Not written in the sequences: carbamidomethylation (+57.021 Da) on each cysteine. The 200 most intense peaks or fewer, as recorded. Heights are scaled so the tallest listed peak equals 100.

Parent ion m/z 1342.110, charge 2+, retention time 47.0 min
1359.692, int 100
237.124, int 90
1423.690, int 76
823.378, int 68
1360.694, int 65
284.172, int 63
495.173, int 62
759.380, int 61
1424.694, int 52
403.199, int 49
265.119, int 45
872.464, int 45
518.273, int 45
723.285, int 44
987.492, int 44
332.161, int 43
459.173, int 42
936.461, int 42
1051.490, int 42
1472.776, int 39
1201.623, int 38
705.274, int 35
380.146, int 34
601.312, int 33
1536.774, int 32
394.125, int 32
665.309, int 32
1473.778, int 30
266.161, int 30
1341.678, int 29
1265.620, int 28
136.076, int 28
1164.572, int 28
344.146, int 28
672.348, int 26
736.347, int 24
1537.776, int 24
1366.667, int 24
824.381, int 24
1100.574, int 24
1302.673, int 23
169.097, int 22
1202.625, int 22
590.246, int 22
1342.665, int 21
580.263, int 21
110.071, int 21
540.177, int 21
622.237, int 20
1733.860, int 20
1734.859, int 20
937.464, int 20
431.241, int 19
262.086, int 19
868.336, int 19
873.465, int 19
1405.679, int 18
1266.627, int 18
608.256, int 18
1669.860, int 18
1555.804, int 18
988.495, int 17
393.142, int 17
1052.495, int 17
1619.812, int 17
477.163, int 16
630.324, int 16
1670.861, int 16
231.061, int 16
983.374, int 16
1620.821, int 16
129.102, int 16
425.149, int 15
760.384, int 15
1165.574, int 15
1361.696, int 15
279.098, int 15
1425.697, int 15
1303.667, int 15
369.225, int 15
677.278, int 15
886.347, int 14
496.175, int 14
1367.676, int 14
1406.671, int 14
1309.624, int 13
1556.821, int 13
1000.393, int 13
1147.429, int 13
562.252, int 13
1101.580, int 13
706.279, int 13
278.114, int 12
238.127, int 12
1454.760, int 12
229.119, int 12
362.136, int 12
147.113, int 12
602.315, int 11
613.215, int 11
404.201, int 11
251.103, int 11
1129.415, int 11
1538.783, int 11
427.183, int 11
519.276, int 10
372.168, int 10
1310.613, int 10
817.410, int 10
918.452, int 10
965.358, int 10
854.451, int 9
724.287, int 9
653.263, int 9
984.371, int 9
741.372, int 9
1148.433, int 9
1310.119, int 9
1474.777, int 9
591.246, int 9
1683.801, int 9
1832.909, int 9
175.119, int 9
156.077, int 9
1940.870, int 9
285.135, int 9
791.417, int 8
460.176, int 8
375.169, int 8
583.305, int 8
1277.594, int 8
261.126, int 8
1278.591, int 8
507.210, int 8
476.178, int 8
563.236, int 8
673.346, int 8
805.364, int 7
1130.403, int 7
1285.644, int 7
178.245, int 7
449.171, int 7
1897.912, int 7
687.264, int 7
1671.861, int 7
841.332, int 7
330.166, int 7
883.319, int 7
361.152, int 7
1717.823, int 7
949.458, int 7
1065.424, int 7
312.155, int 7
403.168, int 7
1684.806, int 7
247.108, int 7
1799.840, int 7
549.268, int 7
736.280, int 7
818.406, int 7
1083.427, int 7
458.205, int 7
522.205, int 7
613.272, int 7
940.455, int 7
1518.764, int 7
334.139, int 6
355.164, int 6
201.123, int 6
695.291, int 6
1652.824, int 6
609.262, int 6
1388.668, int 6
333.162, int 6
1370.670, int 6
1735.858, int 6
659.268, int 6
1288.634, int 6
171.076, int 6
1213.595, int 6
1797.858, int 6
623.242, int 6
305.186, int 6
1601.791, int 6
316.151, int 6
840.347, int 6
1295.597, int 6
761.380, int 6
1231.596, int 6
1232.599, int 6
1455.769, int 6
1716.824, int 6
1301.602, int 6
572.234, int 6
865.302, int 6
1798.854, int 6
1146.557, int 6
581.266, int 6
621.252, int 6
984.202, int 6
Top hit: TYDDLDYNM[Oxidation]LGTTLDISAM[Oxidation]SFHK (prob. 90%)
Molecular formula: C116H175N27O42S2
Calculated monoisotopic mass: 2682.1829 Da
Explained intensity: 76%
Cleavages seen: 21 of 22
Assigned peaks: 147.113 -> y1, 284.172 -> y2, 431.241 -> y3, 518.273 -> y4, 665.309 -> y5, 736.347 -> y6, 823.378 -> y7, 936.461 -> y8, 1051.490 -> y9, 1164.572 -> y10, 1265.620 -> y11, 1366.667 -> y12, 1423.690 -> y13, 1536.774 -> y14, 1683.801 -> y15, 1797.858 -> y16, 265.119 -> b2, 380.146 -> b3, 495.173 -> b4, 608.256 -> b5, 723.285 -> b6, 886.347 -> b7, 1000.393 -> b8, 1147.429 -> b9, 129.102 -> y1-H2O, 266.161 -> y2-H2O, 601.312 -> y5-CH4SO, 672.348 -> y6-CH4SO, 759.380 -> y7-CH4SO, 805.364 -> y7-H2O, 872.464 -> y8-CH4SO, 918.452 -> y8-H2O, 987.492 -> y9-CH4SO, 1100.574 -> y10-CH4SO, 1146.557 -> y10-H2O, 1201.623 -> y11-CH4SO, 1302.673 -> y12-CH4SO, 1359.692 -> y13-CH4SO, 1405.679 -> y13-H2O, 1472.776 -> y14-CH4SO, 1518.764 -> y14-H2O, 1619.812 -> y15-CH4SO, 1733.860 -> y16-CH4SO, 247.108 -> b2-H2O, 362.136 -> b3-H2O, 477.163 -> b4-H2O, 590.246 -> b5-H2O, 705.274 -> b6-H2O, 868.336 -> b7-H2O, 1083.427 -> b9-CH4SO, 1129.415 -> b9-H2O, 1130.403 -> b9-NH3, 237.124 -> a2, 580.263 -> a5, 695.291 -> a6, 201.123 -> int IS, 229.119 -> int DL, 231.061 -> int DD, 251.103 -> int YD-CO, 261.126 -> int M[Oxidation]L, 262.086 -> int NM[Oxidation], 278.114 -> int YN, 279.098 -> int YD, 285.135 -> int FH, 312.155 -> int TLD-H2O, 316.151 -> int DIS, 330.166 -> int TLD, 344.146 -> int DDL, 372.168 -> int SFH, 375.169 -> int NM[Oxidation]L, 393.142 -> int DYN, 394.125 -> int YDD, 425.149 -> int YNM[Oxidation], 459.173 -> int DDLD, 507.210 -> int YDDL, 540.177 -> int DYNM[Oxidation], 110.071 -> H immonium, 136.076 -> Y immonium, 238.127 -> a2+i, 460.176 -> int DDLD+i, 496.175 -> b4+i, 519.276 -> y4+i, 581.266 -> a5+i, 591.246 -> b5-H2O+i, 602.315 -> y5-CH4SO+i, 609.262 -> b5+i, 673.346 -> y6-CH4SO+i, 706.279 -> b6-H2O+i, 724.287 -> b6+i, 760.384 -> y7-CH4SO+i, 824.381 -> y7+i, 873.465 -> y8-CH4SO+i, 937.464 -> y8+i, 988.495 -> y9-CH4SO+i, 1052.495 -> y9+i, 1101.580 -> y10-CH4SO+i, 1148.433 -> b9+i, 1165.574 -> y10+i, 1202.625 -> y11-CH4SO+i, 1266.627 -> y11+i, 1303.667 -> y12-CH4SO+i, 1360.694 -> y13-CH4SO+i, 1361.696 -> y13-CH4SO+2i, 1367.676 -> y12+i, 1406.671 -> y13-H2O+i, 1424.694 -> y13+i, 1425.697 -> y13+2i, 1473.778 -> y14-CH4SO+i, 1474.777 -> y14-CH4SO+2i, 1537.776 -> y14+i, 1538.783 -> y14+2i, 1620.821 -> y15-CH4SO+i, 1684.806 -> y15+i, 1734.859 -> y16-CH4SO+i, 1735.858 -> y16-CH4SO+2i, 1798.854 -> y16+i

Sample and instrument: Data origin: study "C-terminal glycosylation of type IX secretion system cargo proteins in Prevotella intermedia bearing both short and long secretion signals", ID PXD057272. The sample was obtained from Prevotella intermedia ATCC 25611 = DSM 20706. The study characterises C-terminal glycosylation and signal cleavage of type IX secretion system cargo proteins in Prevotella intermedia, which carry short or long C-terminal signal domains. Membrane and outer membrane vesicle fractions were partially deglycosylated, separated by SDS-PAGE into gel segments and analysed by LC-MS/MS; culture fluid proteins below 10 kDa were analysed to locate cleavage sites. The sample: strain: ATCC 25611; medium: brain-heart infusion and tryptic soy broth with hemin, vitamin K and cysteine; time: 24 h growth. Protease for the digest: trypsin. Instrument used: Orbitrap Fusion Lumos.